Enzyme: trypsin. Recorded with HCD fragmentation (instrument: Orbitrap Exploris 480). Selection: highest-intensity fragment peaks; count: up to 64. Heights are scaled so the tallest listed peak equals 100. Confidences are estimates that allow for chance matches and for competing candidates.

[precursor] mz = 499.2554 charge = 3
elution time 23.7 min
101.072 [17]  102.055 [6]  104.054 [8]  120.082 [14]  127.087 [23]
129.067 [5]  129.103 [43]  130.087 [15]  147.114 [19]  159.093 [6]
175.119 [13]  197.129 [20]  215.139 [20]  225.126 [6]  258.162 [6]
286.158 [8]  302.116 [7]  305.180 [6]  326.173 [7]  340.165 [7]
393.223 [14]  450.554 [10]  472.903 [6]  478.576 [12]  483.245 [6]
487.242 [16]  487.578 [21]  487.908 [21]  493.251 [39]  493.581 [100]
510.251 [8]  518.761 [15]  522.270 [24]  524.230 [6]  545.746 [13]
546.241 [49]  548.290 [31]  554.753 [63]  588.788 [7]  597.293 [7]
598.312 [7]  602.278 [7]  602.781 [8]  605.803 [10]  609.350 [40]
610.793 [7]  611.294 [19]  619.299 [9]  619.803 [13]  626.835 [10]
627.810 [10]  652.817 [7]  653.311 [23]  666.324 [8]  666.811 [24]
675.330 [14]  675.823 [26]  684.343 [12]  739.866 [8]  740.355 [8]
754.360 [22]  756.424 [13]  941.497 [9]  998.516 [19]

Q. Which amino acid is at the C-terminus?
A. R, arginine.

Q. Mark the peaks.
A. 120.082 (imm. F), 159.093 (imm. W), 175.119 (y1), 258.162 (a2), 286.158 (b2), 305.180 (y5++), 340.165 (PGGGA internal), 493.251 (p-H2O+++), 493.581 (p-NH3+++), 548.290 (y11++), 597.293 (y12-NH3++), 605.803 (y12++), 609.350 (y5), 756.424 (y6), 941.497 (y9), 998.516 (y10)

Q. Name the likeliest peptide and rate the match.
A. VWDPGGGAFPSHLR
Estimated confidence: secure
Probable second peptide in the scan: ELTMEFAR (2+), giving 393.223 (y3), 522.270 (y4), 653.311 (y5), 754.360 (y6)